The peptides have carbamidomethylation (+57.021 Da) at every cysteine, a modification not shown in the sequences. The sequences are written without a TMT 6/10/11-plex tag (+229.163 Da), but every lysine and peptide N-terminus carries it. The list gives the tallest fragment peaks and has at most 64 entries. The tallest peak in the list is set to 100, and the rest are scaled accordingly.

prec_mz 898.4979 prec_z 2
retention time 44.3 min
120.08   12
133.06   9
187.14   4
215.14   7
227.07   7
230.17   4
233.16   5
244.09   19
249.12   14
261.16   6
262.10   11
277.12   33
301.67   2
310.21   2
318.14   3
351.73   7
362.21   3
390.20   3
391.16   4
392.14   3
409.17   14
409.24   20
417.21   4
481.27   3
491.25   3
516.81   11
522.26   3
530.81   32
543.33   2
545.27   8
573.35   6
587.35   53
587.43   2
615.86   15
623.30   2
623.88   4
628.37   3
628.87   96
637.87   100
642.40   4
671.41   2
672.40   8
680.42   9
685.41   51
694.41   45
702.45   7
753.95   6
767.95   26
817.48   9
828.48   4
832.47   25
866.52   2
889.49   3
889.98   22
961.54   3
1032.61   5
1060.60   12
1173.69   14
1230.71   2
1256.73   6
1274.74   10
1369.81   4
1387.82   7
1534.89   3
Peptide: KDDSGVITIFEN (0.99)
Mods: only the fixed ones; Molecular formula: C74[13C]8H132N16[15N]2O26; Theoretical neutral mass: 1794.9769 Da; Precursor mass error: +2.4 ppm; Cleavages seen: 10 of 11; Source protein: Trypsin-like peptidase domain-containing protein (DQK91_21055, A0A6P1ZCA3); Location: 235-246; Taxon: Oceanidesulfovibrio marinus; Precursor neutral mass: 1794.981 Da
Fragment assignments: 133.06: y1, 262.10: y2, 409.17: y3, 522.26: y4, 623.30: y5, 587.43: b1, 702.45: b2, 817.48: b3, 961.54: b5, 1060.60: b6, 530.81: b6++, 1173.69: b7, 587.35: b7++, 1274.74: b8, 637.87: b8++, 1387.82: b9, 694.41: b9++, 1534.89: b10, 767.95: b10++, 832.47: b11++, 244.09: y2-H2O, 391.16: y3-H2O, 392.14: y3-NH3, 1256.73: b8-H2O, 628.87: b8-H2O++, 1369.81: b9-H2O, 685.41: b9-H2O++, 1032.61: a6, 889.49: parent-H2O++, 889.98: parent-NH3++, 187.14: int IT-CO, 215.14: int IT, 233.16: int IF-CO, 249.12: int FE-CO, 261.16: int IF, 277.12: int FE, 362.21: int TIF, 390.20: int IFE, 491.25: int TIFE, 120.08: imm(F), 230.17: intact tag

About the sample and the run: Sample from Oceanidesulfovibrio marinus. Experimental condition: run type: fraction series; strain: CS1; material: cells. Cleavage enzyme: trypsin. The mass spectrometer used was Q Exactive Plus, with HCD as the fragmentation method.